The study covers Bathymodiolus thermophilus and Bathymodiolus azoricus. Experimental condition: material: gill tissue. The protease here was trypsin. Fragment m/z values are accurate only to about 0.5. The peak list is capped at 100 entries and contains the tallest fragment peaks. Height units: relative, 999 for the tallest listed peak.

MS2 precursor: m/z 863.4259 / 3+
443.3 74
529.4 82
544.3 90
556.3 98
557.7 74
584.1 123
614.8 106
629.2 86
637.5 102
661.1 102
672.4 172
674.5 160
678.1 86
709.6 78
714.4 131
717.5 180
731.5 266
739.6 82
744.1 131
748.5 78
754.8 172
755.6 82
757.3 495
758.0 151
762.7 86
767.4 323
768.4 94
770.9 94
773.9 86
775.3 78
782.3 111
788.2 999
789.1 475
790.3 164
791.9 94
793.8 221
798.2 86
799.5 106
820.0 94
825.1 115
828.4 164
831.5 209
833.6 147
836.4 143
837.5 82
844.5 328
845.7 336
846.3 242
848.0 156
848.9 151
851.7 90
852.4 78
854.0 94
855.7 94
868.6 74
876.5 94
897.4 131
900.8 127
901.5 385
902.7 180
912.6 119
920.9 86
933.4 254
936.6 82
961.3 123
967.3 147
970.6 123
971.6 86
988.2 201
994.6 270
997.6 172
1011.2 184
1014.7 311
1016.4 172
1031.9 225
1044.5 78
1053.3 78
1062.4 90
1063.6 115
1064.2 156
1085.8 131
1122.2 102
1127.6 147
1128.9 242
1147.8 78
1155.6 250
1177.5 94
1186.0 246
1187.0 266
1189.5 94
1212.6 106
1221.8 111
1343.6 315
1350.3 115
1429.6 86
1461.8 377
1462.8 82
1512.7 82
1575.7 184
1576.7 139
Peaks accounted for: [(674.5, "y6+"), (901.5, "y8+"), (1014.7, "y9+"), (1127.6, "y10+"), (920.9, "y18++"), (994.6, "y19++"), (748.5, "b8+"), (933.4, "b10+"), (1461.8, "b16+"), (844.5, "b18++"), (1221.8, "b25++"), (997.6, "y9-NH3+"), (731.5, "b16++ or b8-NH3+"), (788.2, "b17++ or y7+"), (902.7, "y8+ M+1"), (1462.8, "b16+ M+1")]
Putative peptide: GNGGTDVFNAGAGDDIIIINNDNLAK (prob. 0.90)
Modified residues: none | Theoretical neutral mass: 2587.2514 Da | Mass error: +1.7 ppm | Bonds covered: 8 of 25 | Observed mass: 2587.256 Da